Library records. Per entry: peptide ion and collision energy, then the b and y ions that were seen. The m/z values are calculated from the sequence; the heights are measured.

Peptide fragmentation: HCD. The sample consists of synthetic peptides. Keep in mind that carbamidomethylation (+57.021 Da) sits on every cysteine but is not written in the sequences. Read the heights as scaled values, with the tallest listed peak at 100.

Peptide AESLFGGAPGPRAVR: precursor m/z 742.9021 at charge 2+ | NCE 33
[175.119 100] [y1]
[201.087 38] [b2]
[288.119 52] [b3]
[345.224 10] [y3]
[376.730 19] [y7^2+]
[401.203 10] [b4]
[412.248 5] [y8^2+]
[469.270 15] [y10^2+]
[542.804 18] [y11^2+]
[599.346 13] [y12^2+]
[642.862 76] [y13^2+]
[662.314 6] [b7]
[733.352 19] [b8]
[752.453 18] [y7]
[880.511 8] [y9]
[937.533 19] [y10]
[1084.601 15] [y11]
[1140.580 11] [b12]
[1310.685 31] [b14]

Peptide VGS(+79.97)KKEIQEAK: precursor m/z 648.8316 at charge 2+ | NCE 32
[147.113 47] [y1]
[157.097 9] [b2]
[218.150 100] [y2]
[324.096 5] [b3]
[347.193 21] [y3]
[423.240 6] [y7^2+]
[452.190 4] [b4]
[475.251 17] [y4]
[487.287 43] [y8^2+]
[540.260 3] [b9^2+]
[575.779 3] [b10^2+]
[588.335 29] [y5]
[599.297 7] [y10^2+]
[709.328 2] [b6]
[717.378 67] [y6]
[845.473 92] [y7]
[973.568 20] [y8]

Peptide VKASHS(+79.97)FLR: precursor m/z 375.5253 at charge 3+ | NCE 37
[175.119 100] [y1]
[228.171 3] [b2]
[288.203 21] [y2]
[370.168 30] [y5^2+]
[413.684 12] [y6^2+]
[435.271 49] [y3]
[523.299 9] [b5]
[602.270 8] [y4]

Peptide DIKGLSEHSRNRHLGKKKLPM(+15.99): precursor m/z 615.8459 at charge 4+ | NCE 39
[166.053 14] [y1]
[229.118 4] [b2]
[263.106 100] [y2]
[357.213 1] [b3]
[376.190 7] [y3]
[414.235 3] [b4]
[504.285 1] [y4]
[534.323 2] [y9^2+]
[573.330 5] [y14^3+]
[614.351 2] [b6]
[616.344 14] [y15^3+]
[645.355 6] [y16^3+]
[683.050 8] [y17^3+]
[695.731 3] [b18^3+]
[702.057 88] [y18^3+]
[733.426 8] [b19^3+]
[744.755 55] [y19^3+]
[782.450 1] [y20^3+]
[979.046 2] [b17^2+]
[1043.093 1] [b18^2+]
[1067.639 2] [y9]

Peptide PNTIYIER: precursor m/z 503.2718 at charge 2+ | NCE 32
[175.119 24] [y1]
[212.103 57] [b2]
[304.162 10] [y2]
[313.151 28] [b3]
[417.246 19] [y3]
[580.309 100] [y4]
[693.393 43] [y5]
[794.441 82] [y6]
[908.484 91] [y7]

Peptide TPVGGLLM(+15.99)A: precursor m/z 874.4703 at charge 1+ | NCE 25
[199.108 3] [b2]
[237.090 26] [y2]
[298.176 6] [b3]
[350.174 25] [y3]
[355.198 5] [b4]
[412.219 12] [b5]
[463.258 7] [y4]
[520.280 11] [y5]
[525.303 81] [b6]
[577.301 50] [y6]
[638.387 100] [b7]
[676.370 18] [y7]
[773.423 20] [y8]
[785.423 48] [b8]

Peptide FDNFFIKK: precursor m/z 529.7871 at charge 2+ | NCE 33
[147.113 100] [y1]
[263.103 55] [b2]
[275.208 63] [y2]
[377.146 58] [b3]
[388.292 34] [y3]
[398.739 15] [y6^2+]
[456.253 15] [y7^2+]
[524.214 38] [b4]
[535.360 44] [y4]
[682.429 38] [y5]
[796.472 77] [y6]
[911.499 89] [y7]

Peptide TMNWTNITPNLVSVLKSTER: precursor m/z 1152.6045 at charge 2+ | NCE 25
[175.119 7] [y1]
[347.138 13] [b3]
[492.241 11] [y4]
[533.218 10] [b4]
[620.336 14] [y5]
[634.265 7] [b5]
[733.420 18] [y6]
[748.308 12] [b6]
[835.975 6] [y15^2+]
[861.392 26] [b7]
[886.499 11] [y16^2+]
[919.521 22] [y8]
[962.440 21] [b8]
[979.539 11] [y17^2+]
[1018.589 7] [y9]
[1036.560 29] [y18^2+]
[1342.769 100] [y12]
[1443.817 77] [y13]
[1556.901 18] [y14]
[1670.944 9] [y15]
[1771.991 17] [y16]

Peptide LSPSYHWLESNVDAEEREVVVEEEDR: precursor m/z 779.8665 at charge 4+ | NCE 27
[175.119 16] [y1]
[201.123 45] [b2]
[290.146 11] [y2]
[388.675 5] [y6^2+]
[419.188 6] [y3]
[438.209 2] [y7^2+]
[548.231 16] [y4]
[630.315 5] [y10^2+]
[657.809 3] [b11^2+]
[677.274 23] [y5]
[685.330 3] [b6]
[694.836 19] [y11^2+]
[707.344 5] [b12^2+]
[759.358 14] [y12^2+]
[776.342 23] [y6]
[794.876 48] [y13^2+]
[811.379 2] [y20^3+]
[852.390 100] [y14^2+]
[857.078 9] [b22^3+]
[871.410 3] [b7]
[875.411 9] [y7]
[901.924 22] [y15^2+]
[911.419 5] [y22^3+]
[940.430 5] [y23^3+]
[958.945 12] [y16^2+]
[972.781 89] [y24^3+]
[981.449 3] [b25^3+]
[1001.792 17] [y25^3+]
[1002.461 53] [y17^2+]
[1066.983 20] [y18^2+]
[1071.990 8] [b18^2+]
[1103.521 2] [y9]
[1113.536 5] [b9]
[1121.524 6] [b19^2+]
[1123.525 17] [y19^2+]
[1171.058 3] [b20^2+]
[1200.568 3] [b10]
[1216.564 11] [y20^2+]
[1285.114 3] [b22^2+]
[1314.611 3] [b11]

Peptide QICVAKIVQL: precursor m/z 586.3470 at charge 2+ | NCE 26
[132.102 22] [y1]
[242.150 62] [b2]
[260.160 45] [y2]
[359.229 9] [y3]
[402.181 9] [b3]
[456.770 5] [b8^2+]
[465.776 8] [y8^2+]
[472.313 3] [y4]
[501.249 6] [b4]
[520.800 19] [b9^2+]
[522.318 6] [y9^2+]
[600.408 16] [y5]
[671.445 47] [y6]
[700.381 3] [b6]
[770.513 28] [y7]
[813.465 11] [b7]
[912.534 30] [b8]
[930.544 100] [y8]
[1040.592 3] [b9]
[1043.628 5] [y9]

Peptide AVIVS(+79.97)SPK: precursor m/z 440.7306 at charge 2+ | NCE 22
[147.113 1] [y1]
[171.113 34] [b2]
[244.166 4] [y2]
[284.197 11] [b3]
[355.678 26] [y6^2+]
[383.265 1] [b4]
[405.212 3] [y7^2+]
[498.196 22] [y4]
[597.264 44] [y5]
[710.348 100] [y6]

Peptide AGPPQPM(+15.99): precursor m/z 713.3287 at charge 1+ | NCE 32
[166.053 6] [y1]
[226.119 19] [b3]
[263.106 80] [y2]
[323.171 60] [b4]
[451.230 52] [b5]
[488.217 13] [y4]
[548.283 3] [b6]
[585.270 100] [y5]
[642.292 3] [y6]